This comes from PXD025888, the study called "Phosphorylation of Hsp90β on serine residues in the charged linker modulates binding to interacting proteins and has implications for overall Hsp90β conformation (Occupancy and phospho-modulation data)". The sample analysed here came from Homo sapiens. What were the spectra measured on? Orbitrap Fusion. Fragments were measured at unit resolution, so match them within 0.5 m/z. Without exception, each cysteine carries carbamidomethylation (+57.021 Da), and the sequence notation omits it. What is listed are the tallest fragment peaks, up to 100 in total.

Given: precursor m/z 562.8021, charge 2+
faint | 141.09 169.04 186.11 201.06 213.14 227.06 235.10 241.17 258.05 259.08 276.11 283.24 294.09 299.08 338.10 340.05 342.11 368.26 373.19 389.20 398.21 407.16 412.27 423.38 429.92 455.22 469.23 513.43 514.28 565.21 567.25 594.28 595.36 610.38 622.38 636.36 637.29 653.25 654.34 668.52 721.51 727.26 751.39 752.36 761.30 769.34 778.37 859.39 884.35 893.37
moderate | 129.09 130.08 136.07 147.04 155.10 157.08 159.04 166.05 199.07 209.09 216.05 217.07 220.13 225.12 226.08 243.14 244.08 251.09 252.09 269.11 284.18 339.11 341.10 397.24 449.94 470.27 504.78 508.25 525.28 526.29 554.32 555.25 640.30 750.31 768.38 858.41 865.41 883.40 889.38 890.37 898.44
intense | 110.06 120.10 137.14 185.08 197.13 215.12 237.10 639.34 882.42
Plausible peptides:
#1 ELNENQLVR[Label:13C(6)15N(4)]: 0.99
Elemental formula: C40[13C]6H79N11[15N]4O17 | Explained intensity: 29% | Backbone bonds with an ion: 7 of 8 | Protein match: Spindle assembly abnormal protein 6 homolog (SASS6, Q6UVJ0) | Position in protein: 477-485 | Protein's organism: Homo sapiens | Precursor neutral mass: 1123.590 Da | Residues the ladder does not order: E1-L2
Marked peaks:
185.08 y1
284.18 y2
397.24 y3
525.28 y4
639.34 y5
768.38 y6
882.42 y7
243.14 b2
508.25 y4-NH3
865.41 y7-NH3
225.12 b2-H2O
339.11 b3-H2O
215.12 a2
398.21 y3+i
640.30 y5+i
769.34 y6+i
883.40 y7+i